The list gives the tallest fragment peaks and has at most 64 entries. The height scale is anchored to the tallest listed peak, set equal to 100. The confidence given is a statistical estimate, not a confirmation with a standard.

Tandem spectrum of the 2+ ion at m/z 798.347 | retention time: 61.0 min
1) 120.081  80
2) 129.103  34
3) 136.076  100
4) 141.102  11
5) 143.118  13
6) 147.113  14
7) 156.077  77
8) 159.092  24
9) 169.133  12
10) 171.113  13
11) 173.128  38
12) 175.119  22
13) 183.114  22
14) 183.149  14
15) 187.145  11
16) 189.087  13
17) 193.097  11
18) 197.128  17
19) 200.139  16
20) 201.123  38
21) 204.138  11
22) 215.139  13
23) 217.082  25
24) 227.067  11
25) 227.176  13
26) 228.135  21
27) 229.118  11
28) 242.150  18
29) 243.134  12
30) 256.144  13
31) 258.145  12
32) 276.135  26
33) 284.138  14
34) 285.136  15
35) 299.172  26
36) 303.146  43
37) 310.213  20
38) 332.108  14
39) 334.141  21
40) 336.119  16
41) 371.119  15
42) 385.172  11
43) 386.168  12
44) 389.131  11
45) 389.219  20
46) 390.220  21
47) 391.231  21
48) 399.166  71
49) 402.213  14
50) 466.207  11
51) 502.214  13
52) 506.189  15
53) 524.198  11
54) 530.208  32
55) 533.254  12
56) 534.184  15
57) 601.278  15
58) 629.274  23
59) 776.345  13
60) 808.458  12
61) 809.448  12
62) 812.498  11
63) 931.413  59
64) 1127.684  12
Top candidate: ISEDGYPWDMVFH
Reliability: 0.99
Other candidates: nothing close
Modified residues: none
Chemical formula: C74H98N16O22S
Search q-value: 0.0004
Protein: Dimethylaniline monooxygenase [N-oxide-forming] 2 (Fmo2, Q8K2I3)
Position in protein: 224-236
Protein's organism: Mus musculus
Neutral mass: 1594.679 Da
Cleavage: one end was not made by the enzyme
Assignments: 120.081 [imm. F]; 136.076 [imm. Y]; 156.077 [y1]; 159.092 [imm. W]; 173.128 [a2]; 183.114 [b2-18]; 201.123 [b2]; 285.136 [y2-18]; 303.146 [y2]; 332.108 [SED internal]; 336.119 [DGY internal]; 389.131 [SEDG internal]; 399.166 [PWD internal]; 402.213 [y3]; 466.207 [y7^2]; 502.214 [b5]; 530.208 [PWDM internal]; 533.254 [y4]; 629.274 [PWDMV internal]; 776.345 [PWDMVF internal]; 931.413 [y7]

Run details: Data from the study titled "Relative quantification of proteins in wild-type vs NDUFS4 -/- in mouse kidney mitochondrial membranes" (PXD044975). Source species: Mus musculus. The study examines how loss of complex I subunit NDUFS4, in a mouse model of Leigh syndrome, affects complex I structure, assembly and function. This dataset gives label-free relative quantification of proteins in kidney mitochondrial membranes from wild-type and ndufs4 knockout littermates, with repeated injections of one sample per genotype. The sample: material: kidney mitochondrial membranes; genotype: wild type; health: healthy; time: age 4-5 weeks. Cleavage enzyme: trypsin. Mass spectrometer Q Exactive HF, fragmentation HCD.